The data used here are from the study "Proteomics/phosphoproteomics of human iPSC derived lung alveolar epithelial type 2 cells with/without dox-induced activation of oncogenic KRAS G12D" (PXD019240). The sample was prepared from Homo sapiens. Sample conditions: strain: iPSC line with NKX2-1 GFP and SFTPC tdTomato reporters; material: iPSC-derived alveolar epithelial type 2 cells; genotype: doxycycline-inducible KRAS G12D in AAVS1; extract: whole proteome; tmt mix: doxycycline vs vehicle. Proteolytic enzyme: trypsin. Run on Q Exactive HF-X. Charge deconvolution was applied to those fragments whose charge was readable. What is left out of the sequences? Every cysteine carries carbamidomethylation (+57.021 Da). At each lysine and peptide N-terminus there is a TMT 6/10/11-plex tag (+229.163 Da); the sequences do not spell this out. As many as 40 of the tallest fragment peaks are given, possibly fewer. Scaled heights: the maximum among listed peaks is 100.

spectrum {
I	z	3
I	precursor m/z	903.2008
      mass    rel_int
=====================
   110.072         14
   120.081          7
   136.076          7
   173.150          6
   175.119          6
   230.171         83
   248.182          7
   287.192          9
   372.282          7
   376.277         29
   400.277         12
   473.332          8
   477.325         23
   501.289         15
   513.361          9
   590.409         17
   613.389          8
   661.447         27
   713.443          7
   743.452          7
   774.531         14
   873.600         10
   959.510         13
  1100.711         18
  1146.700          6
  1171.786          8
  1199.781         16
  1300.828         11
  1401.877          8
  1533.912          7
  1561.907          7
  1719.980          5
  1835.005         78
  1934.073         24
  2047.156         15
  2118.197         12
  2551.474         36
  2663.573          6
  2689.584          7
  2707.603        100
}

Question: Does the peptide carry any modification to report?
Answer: No, none to report.

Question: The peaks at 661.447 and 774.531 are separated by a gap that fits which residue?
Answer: The two peaks differ by 113.084; this matches leucine or isoleucine (L/I), residue mass 113.084.

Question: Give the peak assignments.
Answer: 376.277 y1, 477.325 y2, 590.409 y3, 661.447 y4, 774.531 y5, 873.600 y6, 1146.700 y9, 287.192 b1, 400.277 b2, 513.361 b3, 743.452 b5, 1100.711 b6, 1199.781 b7, 1300.828 b8, 1401.877 b9, 1561.907 b10, 1719.980 b12, 1835.005 b13, 1934.073 b14, 2047.156 b15, 2118.197 b16, 372.282 a2, 1171.786 a7, 1533.912 a10, 2707.603 parent, 230.171 cleaved tag

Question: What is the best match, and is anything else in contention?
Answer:
  GLLTEKVTTCGTDVIALTK | 99%

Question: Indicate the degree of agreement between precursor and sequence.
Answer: Theory gives m/z 903.2009; the error is then -0.2 ppm.